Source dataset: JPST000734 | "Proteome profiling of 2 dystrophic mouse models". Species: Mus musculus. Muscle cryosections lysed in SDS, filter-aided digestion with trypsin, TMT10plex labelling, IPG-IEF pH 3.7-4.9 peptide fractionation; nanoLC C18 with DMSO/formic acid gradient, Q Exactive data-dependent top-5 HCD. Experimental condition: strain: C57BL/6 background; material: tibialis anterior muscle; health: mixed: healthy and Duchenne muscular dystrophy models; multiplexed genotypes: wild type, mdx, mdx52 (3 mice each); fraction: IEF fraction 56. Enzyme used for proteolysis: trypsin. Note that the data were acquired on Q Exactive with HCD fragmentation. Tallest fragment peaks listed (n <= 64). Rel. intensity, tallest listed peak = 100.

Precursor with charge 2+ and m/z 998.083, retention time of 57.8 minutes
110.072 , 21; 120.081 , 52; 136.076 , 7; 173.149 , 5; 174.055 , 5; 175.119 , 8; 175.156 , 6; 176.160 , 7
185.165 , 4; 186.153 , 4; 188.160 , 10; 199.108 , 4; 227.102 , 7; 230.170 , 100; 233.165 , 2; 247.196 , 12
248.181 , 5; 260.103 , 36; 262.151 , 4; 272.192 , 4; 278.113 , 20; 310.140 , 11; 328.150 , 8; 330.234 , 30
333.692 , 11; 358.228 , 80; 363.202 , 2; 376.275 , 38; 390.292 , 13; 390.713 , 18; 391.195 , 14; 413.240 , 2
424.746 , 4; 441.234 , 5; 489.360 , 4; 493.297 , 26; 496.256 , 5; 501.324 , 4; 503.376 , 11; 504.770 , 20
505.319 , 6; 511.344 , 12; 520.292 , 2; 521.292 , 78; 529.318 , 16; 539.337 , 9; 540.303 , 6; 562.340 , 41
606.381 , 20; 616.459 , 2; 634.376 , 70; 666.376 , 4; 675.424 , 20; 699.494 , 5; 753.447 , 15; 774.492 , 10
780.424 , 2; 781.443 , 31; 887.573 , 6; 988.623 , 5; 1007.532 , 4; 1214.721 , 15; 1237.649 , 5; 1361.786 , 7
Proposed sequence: [TMT6plex]-QYLFPETLVIGEK[TMT6plex] (99%)
Chemical formula: C89[13C]8H153N17[15N]2O25 | Bond coverage: 11 of 12 | From protein: Alpha-1,6-mannosyl-glycoprotein 2-beta-N-acetylglucosaminyltransferase (Mgat2, Q921V5) | Order not shown by the fragments: P5-E6
Peak labels: 120.081: immonium F | 136.076: immonium Y | 199.108: int. PE-CO | 227.102: int. PE | 230.170: tag ion | 310.140: int. PET-H2O | 328.150: int. PET | 330.234: a1 | 358.228: b1 | 376.275: y1 | 441.234: int. PETL | 493.297: a2 | 505.319: y2 | 521.292: b2 | 540.303: int. PETLV | 562.340: y3 | 606.381: a3 | 634.376: b3 | 675.424: y4 | 753.447: a4 | 774.492: y5 | 781.443: b4 | 887.573: y6 | 988.623: y7 | 1007.532: b6 | 1214.721: y9 | 1361.786: y10